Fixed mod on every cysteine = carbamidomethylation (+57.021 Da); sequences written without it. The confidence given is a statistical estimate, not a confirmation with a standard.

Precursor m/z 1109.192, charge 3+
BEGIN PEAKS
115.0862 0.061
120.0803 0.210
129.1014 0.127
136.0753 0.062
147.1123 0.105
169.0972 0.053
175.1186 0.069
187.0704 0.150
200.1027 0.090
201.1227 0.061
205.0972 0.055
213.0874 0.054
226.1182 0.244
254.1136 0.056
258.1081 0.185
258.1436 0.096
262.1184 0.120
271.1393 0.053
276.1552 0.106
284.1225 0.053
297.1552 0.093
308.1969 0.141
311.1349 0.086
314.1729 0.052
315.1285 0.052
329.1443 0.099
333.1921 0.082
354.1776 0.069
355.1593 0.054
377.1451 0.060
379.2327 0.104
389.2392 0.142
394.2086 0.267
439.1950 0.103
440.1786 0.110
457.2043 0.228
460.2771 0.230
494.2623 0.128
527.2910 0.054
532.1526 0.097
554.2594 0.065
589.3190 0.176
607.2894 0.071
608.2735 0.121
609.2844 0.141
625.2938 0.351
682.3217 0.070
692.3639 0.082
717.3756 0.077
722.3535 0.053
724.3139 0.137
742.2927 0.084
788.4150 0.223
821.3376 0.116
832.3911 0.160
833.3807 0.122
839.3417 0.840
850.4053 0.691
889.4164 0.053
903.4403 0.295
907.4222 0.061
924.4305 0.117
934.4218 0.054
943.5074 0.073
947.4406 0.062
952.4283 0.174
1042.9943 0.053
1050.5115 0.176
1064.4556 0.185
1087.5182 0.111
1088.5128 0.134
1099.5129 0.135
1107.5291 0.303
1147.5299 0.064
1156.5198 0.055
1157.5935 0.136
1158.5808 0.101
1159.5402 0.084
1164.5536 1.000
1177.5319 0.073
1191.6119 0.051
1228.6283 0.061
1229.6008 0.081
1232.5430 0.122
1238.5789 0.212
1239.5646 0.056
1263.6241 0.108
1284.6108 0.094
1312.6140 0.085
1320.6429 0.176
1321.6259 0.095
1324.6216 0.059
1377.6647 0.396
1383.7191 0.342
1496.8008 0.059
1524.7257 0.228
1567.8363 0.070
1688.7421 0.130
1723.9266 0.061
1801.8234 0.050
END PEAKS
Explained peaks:
- y1, 147.1123
- y2, 276.1552
- y3, 389.2392
- y4, 460.2771
- y5, 589.3190
- y6, 717.3756
- y7, 788.4150
- y8, 903.4403
- y9, 1050.5115
- y10, 1107.5291
- y11, 1164.5536
- y12, 1263.6241
- y13, 1320.6429
- y14, 1377.6647
- y15, 1524.7257
- y24(2+), 1238.5789
- b2, 200.1027
- b3, 271.1393
- b5, 457.2043
- b6, 554.2594
- b7, 625.2938
- b8, 722.3535
- b9, 850.4053
- b12, 1157.5935
- b13, 1228.6283
- b17, 1688.7421
- b18, 1801.8234
- y1-H2O, 129.1014
- y2-H2O, 258.1436
- y11-NH3, 1147.5299
- b3-NH3, 254.1136
- b4-NH3, 311.1349
- b5-H2O, 439.1950
- b5-NH3, 440.1786
- b7-H2O, 607.2894
- b7-NH3, 608.2735
- b9-H2O, 832.3911
- b9-NH3, 833.3807
- internal PA, 169.0972
- internal GE, 187.0704
- internal FG, 205.0972
- internal PQ, 226.1182
- internal QE, 258.1081
- internal FGG, 262.1184
- internal GEP, 284.1225
- internal APQ, 297.1552
- internal PPI, 308.1969
- internal EAL, 314.1729
- internal DAQ, 315.1285
- internal AQE, 329.1443
- internal AGEP, 355.1593
- internal GGFD, 377.1451
- internal PPIA, 379.2327
- internal PAPQ, 394.2086
- internal PPIAD, 494.2623
- internal PPIADD, 609.2844
- F immonium, 120.0803
Top candidate: QAAGEPAPQPPIADDDDIFGGVGGFDAQEALEK
Confidence in the match: 99%
Could also be: none close
PTMs: none
Chemical formula: C145H217N37O53
Monoisotopic mass: 3324.5422 Da
Matched intensity: 67%
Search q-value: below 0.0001
Protein's organism: Toxoplasma gondii
Observed mass: 3324.554 Da
Order not shown by the fragments: Q1-A2, G4-E5, P10-I12

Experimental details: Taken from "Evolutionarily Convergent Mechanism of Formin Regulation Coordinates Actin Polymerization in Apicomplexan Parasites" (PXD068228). Sample organism: Toxoplasma gondii ME49. The sample: strain: ME49; extract: in-gel tryptic digest. Proteins were cut into peptides with trypsin. Acquisition was done on Orbitrap Eclipse.